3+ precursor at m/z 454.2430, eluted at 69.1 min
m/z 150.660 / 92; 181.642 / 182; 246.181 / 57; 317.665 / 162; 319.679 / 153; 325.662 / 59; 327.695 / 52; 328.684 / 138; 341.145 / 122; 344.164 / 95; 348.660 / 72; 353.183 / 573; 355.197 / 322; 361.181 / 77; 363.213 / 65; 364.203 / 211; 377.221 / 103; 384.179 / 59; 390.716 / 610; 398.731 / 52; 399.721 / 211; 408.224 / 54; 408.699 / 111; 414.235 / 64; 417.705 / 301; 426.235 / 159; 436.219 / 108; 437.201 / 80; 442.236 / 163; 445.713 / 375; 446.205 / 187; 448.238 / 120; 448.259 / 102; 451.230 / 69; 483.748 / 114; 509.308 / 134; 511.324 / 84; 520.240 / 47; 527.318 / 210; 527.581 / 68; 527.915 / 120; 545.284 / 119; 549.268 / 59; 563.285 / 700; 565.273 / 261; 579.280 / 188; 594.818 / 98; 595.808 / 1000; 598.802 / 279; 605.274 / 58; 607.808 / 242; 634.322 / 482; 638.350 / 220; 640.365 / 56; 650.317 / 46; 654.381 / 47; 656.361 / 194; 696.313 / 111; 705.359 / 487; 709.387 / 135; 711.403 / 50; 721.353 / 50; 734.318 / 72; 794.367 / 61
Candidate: GLTAAIEAADAMVK (0.99)
Calculated monoisotopic mass: 1359.7068 Da; Matched intensity: 47%; Cleavages seen: 10 of 13; Observed mass: 1359.707 Da; Residues the ladder does not order: G1-L2, V13-K14
Interpreted peaks: {"y2": 246.181, "y6++": 317.665, "y7++": 353.183, "y3": 377.221, "y8-H2O++": 408.699, "b5": 414.235, "y8++": 417.705, "precursor-H2O+++": 448.238, "y4": 448.259, "b6-H2O": 509.308, "b6": 527.318, "y11++": 545.284, "y5": 563.285, "y12++": 595.808, "y6": 634.322, "b7-H2O": 638.350, "b7": 656.361, "y7": 705.359, "b8-H2O": 709.387}

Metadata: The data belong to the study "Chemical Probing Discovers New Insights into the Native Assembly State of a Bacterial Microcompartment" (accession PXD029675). Sample source (organism): Salmonella enterica subsp. enterica serovar Typhimurium str. LT2. Microcompartments cross-linked with DSSO (1 h, room temperature), quenched with DTT, S-Trap trypsin digestion; Orbitrap Fusion Lumos with ETD, MS2 or MS2-MS3 acquisition for cross-link identification. Experimental condition: strain: LT2; treatment: DSSO cross-linker. Protease: trypsin. Instrument: Orbitrap Fusion Lumos, CID.